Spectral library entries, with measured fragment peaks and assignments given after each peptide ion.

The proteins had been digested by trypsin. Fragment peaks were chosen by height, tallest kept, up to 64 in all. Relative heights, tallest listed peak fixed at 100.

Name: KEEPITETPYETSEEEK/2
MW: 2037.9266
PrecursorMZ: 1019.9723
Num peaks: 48
120.081 2
127.074 2
129.102 7 y1-H2O
147.113 2 y1
155.081 1
171.077 2
183.149 1
204.106 2
240.130 3 b2-H2O
244.139 2
258.135 3
268.130 1
276.148 1
319.163 1
351.169 1
369.178 3 b3-H2O
387.189 7 b3
534.248 1 y4
621.274 2 y5
705.329 1
722.326 4 y6
769.387 1
804.378 1
815.379 1
827.403 4 b7
869.418 1
912.445 1
928.455 5 b8
937.431 2
940.482 3
953.475 3
997.492 5
1001.461 6
1111.478 15 y9
1212.531 7 y10
1264.623 3
1341.583 3 y11
1409.699 2
1418.637 2
1437.673 2
1437.697 3
1442.615 7 y12
1555.698 2 y13
1652.750 9 y14
1791.833 6
2019.939 10
2037.960 100
2058.961 5
Estimated probability: 0.99

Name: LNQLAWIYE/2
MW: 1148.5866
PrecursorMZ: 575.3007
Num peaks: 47
102.053 5
110.071 7
120.081 15
130.061 16
136.075 100 imm. Y
143.098 4
148.059 30 y1
157.133 3 internal LA-CO
159.091 10 imm. W
166.072 3
171.113 2
173.117 5
175.119 3
183.124 4
185.129 2 internal LA
187.096 5
197.129 2
201.124 4
215.138 2
228.132 7 b2
249.160 10 internal IY-CO
255.147 2
257.197 9
258.124 9 internal AW
272.176 12 internal WI-CO
277.154 7 internal IY
294.150 4
300.169 5 internal WI
311.126 54 y2
339.165 4 b3-NH3
356.192 17 b3
371.208 9 internal LAW
410.205 6
424.256 4
427.232 9 internal NQLA
477.211 6
483.238 7
505.216 6
511.237 6
529.245 5
540.316 7 b5
681.374 7
692.349 3
709.365 8 b6-NH3
726.397 10 b6
822.451 5 b7-NH3
839.479 5 b7
Estimated probability: 0.98

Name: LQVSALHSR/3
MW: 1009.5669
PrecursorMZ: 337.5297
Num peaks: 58
101.070 4 imm. Q
102.052 1
110.071 18 imm. H
120.081 6
129.098 12
131.111 26
138.080 1
141.089 2
143.112 6
147.112 3
159.100 9
173.129 1
175.119 11 y1
183.115 18
187.108 4 internal VS
200.124 23
223.166 2
225.118 5
228.133 2 internal QV
232.140 1
240.135 5 internal VSA-H2O
242.148 9 b2
251.150 2 internal LH
258.146 1 internal VSA
262.151 15 y2
271.144 3
280.140 2
288.195 3
298.143 6
323.171 2
326.680 3 y6-H2O^2
341.183 2
351.165 3
361.184 2
369.177 3
371.241 2
382.182 3 y3-NH3
399.210 36 y3
440.243 12 y8-H2O^2
440.738 16 y8-NH3^2
447.253 2
463.307 3
495.269 1 y4-NH3
498.241 3
505.287 4
512.294 35 y4
583.329 9
583.331 25 y5
610.297 4
611.328 3
622.269 4
640.346 2
653.340 5 y6-NH3
670.363 100 y6
769.432 11 y7
821.437 2
862.459 4
879.477 4 y8-H2O
Estimated probability: 0.99